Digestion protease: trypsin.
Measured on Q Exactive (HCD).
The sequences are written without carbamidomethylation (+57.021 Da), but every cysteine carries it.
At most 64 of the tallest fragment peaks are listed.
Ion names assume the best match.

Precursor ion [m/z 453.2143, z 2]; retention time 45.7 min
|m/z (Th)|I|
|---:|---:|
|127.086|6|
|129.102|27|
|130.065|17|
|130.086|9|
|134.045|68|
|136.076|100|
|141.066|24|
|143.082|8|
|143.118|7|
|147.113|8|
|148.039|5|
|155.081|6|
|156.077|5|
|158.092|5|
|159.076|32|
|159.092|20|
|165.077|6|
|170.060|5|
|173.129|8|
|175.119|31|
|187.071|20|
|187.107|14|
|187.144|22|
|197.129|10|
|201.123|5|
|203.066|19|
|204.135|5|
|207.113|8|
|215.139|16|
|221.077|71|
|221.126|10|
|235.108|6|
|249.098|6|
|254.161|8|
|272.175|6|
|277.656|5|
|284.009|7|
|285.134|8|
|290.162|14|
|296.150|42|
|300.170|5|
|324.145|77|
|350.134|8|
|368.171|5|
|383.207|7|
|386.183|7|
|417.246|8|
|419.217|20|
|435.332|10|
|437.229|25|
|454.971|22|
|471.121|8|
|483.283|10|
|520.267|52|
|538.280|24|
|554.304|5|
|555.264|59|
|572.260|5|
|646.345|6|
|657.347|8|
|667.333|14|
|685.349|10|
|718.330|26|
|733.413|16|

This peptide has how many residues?
The peptide is 7 residues long.

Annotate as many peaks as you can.
m/z 134.045: y1
m/z 159.092: W immonium
m/z 203.066: y2-H2O
m/z 221.077: y2
m/z 296.150: a2
m/z 324.145: b2
m/z 350.134: y3-H2O
m/z 419.217: b3-H2O
m/z 437.229: b3
m/z 520.267: b4-H2O
m/z 538.280: b4
m/z 657.347: a5
m/z 667.333: b5-H2O
m/z 685.349: b5

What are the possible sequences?
HWITFSD
Assignment confidence: near certain, 98%

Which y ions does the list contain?
y1 and y2.

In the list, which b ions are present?
b2, b3, b4 and b5.

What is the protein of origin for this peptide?
Lactase-like protein (LCTL, Q6UWM7), residues 195 to 201.

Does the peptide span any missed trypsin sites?
No missed cleavages.